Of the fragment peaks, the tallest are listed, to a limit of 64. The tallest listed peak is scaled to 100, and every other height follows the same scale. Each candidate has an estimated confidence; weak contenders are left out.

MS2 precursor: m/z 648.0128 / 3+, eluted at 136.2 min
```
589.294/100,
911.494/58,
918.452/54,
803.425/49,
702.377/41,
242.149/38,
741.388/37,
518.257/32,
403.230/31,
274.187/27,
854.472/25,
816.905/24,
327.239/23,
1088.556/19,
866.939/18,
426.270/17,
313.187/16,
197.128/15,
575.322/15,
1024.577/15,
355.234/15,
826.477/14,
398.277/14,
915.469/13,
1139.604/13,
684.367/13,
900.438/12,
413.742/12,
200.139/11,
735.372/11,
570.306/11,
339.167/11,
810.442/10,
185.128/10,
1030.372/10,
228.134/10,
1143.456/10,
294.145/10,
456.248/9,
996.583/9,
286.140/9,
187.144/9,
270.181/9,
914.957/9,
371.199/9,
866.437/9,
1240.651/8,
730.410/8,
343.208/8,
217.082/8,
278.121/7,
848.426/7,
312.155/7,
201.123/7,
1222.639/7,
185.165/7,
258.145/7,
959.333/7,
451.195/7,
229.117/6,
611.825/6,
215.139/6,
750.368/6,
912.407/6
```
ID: TPSRIEGIGLDTLADEVR - confident
Elemental formula: C82H140N24O30
Calculated monoisotopic mass: 1941.0167 Da
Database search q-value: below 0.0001
Species: Chlorobaculum tepidum
Neutral mass: 1941.017 Da
Residues whose order the peaks leave open: T1-S3, R4-E6, V17-R18
Fragment assignments:
```
589.294/100 (y(5)),
911.494/58 (b(9)),
918.452/54 (y(8)),
803.425/49 (y(7)),
702.377/41 (y(6)),
242.149/38 (unknown),
741.388/37 (b(7)),
518.257/32 (y(4)),
403.230/31 (y(3)),
274.187/27 (y(2)),
854.472/25 (b(8)),
816.905/24 (unknown),
327.239/23 (unknown),
1088.556/19 (y(10)),
866.939/18 (unknown),
426.270/17 (unknown),
313.187/16 (unknown),
197.128/15 (int(TL-H2O)),
575.322/15 (unknown),
1024.577/15 (b(10)),
355.234/15 (unknown),
826.477/14 (a(8)),
398.277/14 (unknown),
915.469/13 (unknown),
1139.604/13 (b(11)),
684.367/13 (b(6)),
900.438/12 (y(8)-H2O),
413.742/12 (unknown),
200.139/11 (unknown),
735.372/11 (unknown),
570.306/11 (b(11)++),
339.167/11 (unknown),
810.442/10 (unknown),
185.128/10 (int(LA)),
1030.372/10 (unknown),
228.134/10 (int(GIG)),
1143.456/10 (unknown),
294.145/10 (unknown),
456.248/9 (b(9)++),
996.583/9 (a(10)),
286.140/9 (b(3)),
187.144/9 (int(TL-CO)),
270.181/9 (unknown),
914.957/9 (unknown),
371.199/9 (b(7)++),
866.437/9 (unknown),
1240.651/8 (b(12)),
730.410/8 (unknown),
343.208/8 (unknown),
217.082/8 (int(DT)),
278.121/7 (unknown),
848.426/7 (unknown),
312.155/7 (unknown),
201.123/7 (int(LD-CO)),
1222.639/7 (b(12)-H2O),
185.165/7 (unknown),
258.145/7 (a(3)),
959.333/7 (unknown),
451.195/7 (unknown),
229.117/6 (int(LD)),
611.825/6 (b(12)-H2O++),
215.139/6 (int(TL)),
750.368/6 (unknown),
912.407/6 (unknown)
```

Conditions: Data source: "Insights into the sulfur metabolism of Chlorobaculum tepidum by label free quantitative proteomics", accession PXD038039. Species of origin: Chlorobaculum tepidum TLS. Sample details: material: whole cell lysate; time: 20 hours post incubation. Digestion: trypsin. Fragmentation = HCD.